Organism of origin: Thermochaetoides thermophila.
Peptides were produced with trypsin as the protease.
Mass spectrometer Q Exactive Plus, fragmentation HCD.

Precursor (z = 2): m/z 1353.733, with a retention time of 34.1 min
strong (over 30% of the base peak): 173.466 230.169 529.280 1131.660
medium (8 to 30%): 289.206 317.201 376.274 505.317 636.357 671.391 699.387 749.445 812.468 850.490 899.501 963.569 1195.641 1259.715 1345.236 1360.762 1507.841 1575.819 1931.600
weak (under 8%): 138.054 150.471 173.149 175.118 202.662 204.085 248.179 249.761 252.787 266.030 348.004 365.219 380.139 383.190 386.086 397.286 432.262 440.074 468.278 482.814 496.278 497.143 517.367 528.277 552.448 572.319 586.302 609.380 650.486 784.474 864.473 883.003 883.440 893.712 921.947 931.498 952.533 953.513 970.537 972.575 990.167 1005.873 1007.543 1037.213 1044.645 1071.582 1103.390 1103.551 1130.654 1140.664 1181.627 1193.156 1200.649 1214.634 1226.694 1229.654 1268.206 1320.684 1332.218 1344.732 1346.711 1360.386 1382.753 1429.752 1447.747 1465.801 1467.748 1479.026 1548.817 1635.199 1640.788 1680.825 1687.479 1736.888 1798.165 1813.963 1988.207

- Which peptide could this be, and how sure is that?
  (+229.16)-SPN(+0.98)GLLSATQFTQPALTLMEK(+229.16) - 0.98

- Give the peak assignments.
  [(230.169, "intact tag"), (289.206, "a_1"), (317.201, "b_1"), (376.274, "y_1"), (383.190, "internal-PN(+0.98)GL"), (496.278, "internal-PN(+0.98)GLL"), (505.317, "y_2"), (529.280, "b_3"), (586.302, "b_4"), (636.357, "y_3"), (671.391, "a_5"), (699.387, "b_5"), (749.445, "y_4"), (784.474, "a_6"), (812.468, "b_6"), (850.490, "y_5"), (899.501, "b_7"), (952.533, "b_8-H2O"), (953.513, "b_8-NH3"), (963.569, "y_6"), (970.537, "b_8"), (1071.582, "b_9"), (1131.660, "y_8"), (1181.627, "b_10-H2O"), (1195.641, "y_20++"), (1259.715, "y_9"), (1344.732, "precursor-H2O++"), (1345.236, "precursor-NH3++"), (1346.711, "b_11"), (1360.762, "y_10"), (1429.752, "b_12-H2O"), (1447.747, "b_12"), (1507.841, "y_11"), (1575.819, "b_13")]